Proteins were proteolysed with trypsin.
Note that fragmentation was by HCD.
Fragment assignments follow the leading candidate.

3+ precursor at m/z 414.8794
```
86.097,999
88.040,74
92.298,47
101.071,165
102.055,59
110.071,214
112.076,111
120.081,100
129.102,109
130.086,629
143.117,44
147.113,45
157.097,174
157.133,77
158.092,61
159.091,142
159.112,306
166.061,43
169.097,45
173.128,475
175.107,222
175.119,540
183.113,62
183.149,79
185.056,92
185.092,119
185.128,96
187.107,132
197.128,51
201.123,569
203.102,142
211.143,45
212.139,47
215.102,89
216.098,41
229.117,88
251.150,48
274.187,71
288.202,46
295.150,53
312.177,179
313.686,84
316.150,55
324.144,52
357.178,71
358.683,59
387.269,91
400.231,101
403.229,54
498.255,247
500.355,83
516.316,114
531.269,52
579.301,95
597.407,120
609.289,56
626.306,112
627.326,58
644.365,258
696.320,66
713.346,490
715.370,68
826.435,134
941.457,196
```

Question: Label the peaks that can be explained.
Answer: 175.119 y1+ +R; 312.177 y2+ +H; 498.255 y3+ +W; 713.346 y5+ +SQ; 357.178 y5++; 826.435 y6+ +I; 941.457 y7+ +D; 203.102 b2+ +TT; 158.092 y1-NH3+; 295.150 y2-NH3+; 609.289 y4-NH3+; 696.320 y5-NH3+; 185.092 b2-H2O+; 175.107 a2+; 173.128 internal TV-CO; 183.113 internal TV-H2O; 187.107 internal VD-CO; 201.123 internal TV; 215.102 internal VD; 216.098 internal SQ; 229.117 internal DI; 316.150 internal TVD; 324.144 internal WH; 86.097 Imm-L/I; 88.040 Imm-D; 101.071 Imm-Q; 110.071 Imm-H; 159.091 Imm-W

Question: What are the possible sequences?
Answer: TTVDISQWHR (prob. 0.99)

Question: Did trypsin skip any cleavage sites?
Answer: Missed cleavages: none.

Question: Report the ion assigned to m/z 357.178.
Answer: What appears at m/z 357.178 is y5++, namely the last 5 residues (SQWHR), charge 2+.

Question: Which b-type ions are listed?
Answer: b2.